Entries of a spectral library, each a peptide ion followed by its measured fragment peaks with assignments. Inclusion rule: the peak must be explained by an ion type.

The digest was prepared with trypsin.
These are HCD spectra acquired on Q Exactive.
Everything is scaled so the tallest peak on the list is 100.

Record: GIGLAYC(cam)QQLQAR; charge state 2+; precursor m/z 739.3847
136.076 ... 39 "Y immonium"
143.118 ... 54 "a(2)"
171.113 ... 33 "b(2)"
175.119 ... 43 "y(1)"
228.134 ... 69 "b(3)"
242.150 ... 19 "int(QL)"
246.156 ... 24 "y(2)"
313.224 ... 32 "a(4)"
341.217 ... 13 "b(4)"
374.214 ... 23 "y(3)"
487.301 ... 18 "y(4)"
615.359 ... 19 "y(5)"
743.418 ... 33 "y(6)"
903.447 ... 72 "y(7)"
1066.511 ... 100 "y(8)"
1137.547 ... 95 "y(9)"
1307.656 ... 17 "y(11)"
Reliability: very high, 99%

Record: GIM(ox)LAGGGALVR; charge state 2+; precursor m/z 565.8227
86.097 ... 63 "L/I immonium"
143.118 ... 33 "a(2)"
171.113 ... 22 "b(2)"
175.119 ... 28 "y(1)"
233.132 ... 23 "int(IM(ox)-CO)"
261.127 ... 22 "int(IM(ox))"
318.148 ... 62 "b(3)"
332.163 ... 12 "int(M(ox)LA)"
389.187 ... 10 "int(M(ox)LAG)"
480.769 ... 12 "y(10)++"
557.309 ... 38 "prec-NH3++"
559.295 ... 21 "b(6)"
572.352 ... 14 "y(6)"
629.373 ... 100 "y(7)"
700.411 ... 75 "y(8)"
813.493 ... 41 "y(9)"
Reliability: very high, 99%

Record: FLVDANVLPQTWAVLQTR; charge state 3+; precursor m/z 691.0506
159.092 ... 49 "W immonium"
175.119 ... 17 "y(1)"
186.088 ... 9 "int(AN)"
226.119 ... 44 "int(PQ)"
233.165 ... 58 "a(2)"
261.160 ... 43 "b(2)"
276.166 ... 12 "y(2)"
285.155 ... 9 "int(ANV)"
301.114 ... 14 "int(DAN)"
309.156 ... 13 "int(PQT-H2O)"
327.167 ... 26 "int(PQT)"
400.183 ... 25 "int(VDAN)"
404.226 ... 26 "y(3)"
517.310 ... 53 "y(4)"
591.326 ... 23 "y(10)-H2O++"
600.331 ... 46 "y(10)++"
616.379 ... 68 "y(5)"
643.307 ... 14 "b(6)-NH3"
660.335 ... 30 "b(6)"
687.415 ... 100 "y(6)"
742.379 ... 16 "b(7)-NH3"
759.404 ... 36 "b(7)"
855.466 ... 15 "b(8)-NH3"
872.491 ... 17 "b(8)"
873.495 ... 60 "y(7)"
974.543 ... 60 "y(8)"
1102.601 ... 12 "y(9)"
1199.654 ... 83 "y(10)"
1312.730 ... 8 "y(11)"
Reliability: very high, 99%